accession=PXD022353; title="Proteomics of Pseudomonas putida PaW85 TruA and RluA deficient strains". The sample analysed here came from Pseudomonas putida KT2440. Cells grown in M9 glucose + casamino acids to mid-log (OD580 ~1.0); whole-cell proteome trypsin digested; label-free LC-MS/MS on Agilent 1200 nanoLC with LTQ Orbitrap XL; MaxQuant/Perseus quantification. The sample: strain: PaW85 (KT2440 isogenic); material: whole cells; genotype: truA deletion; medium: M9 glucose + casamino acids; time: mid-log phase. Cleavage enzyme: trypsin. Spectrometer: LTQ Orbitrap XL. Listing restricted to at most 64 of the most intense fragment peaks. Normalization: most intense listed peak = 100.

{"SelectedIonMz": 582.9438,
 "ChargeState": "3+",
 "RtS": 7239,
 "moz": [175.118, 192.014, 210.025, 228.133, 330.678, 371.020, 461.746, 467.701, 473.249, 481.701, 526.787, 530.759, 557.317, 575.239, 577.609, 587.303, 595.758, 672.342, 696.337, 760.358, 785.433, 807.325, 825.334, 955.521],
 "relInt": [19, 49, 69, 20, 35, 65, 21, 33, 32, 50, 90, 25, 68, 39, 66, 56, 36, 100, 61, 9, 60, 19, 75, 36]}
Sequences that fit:
- SRSEDYSHLDWVPR - fairly high
PTMs: none; Precursor mass error: -1.5 ppm; Explained intensity: 43%; Bonds covered: 6 of 13; From protein: LPS-assembly protein LptD (lptD, A5VXJ8); Organism: Pseudomonas putida; Order taken from the database: S1-D5, Y6-S7, W11-P13
Fragment ions:
y1 175.118
y7++ 461.746
b8++ 481.701
y4 557.317
b5 575.239
b10++ 595.758
y5 672.342
y6 785.433
b7-H2O 807.325
b7 825.334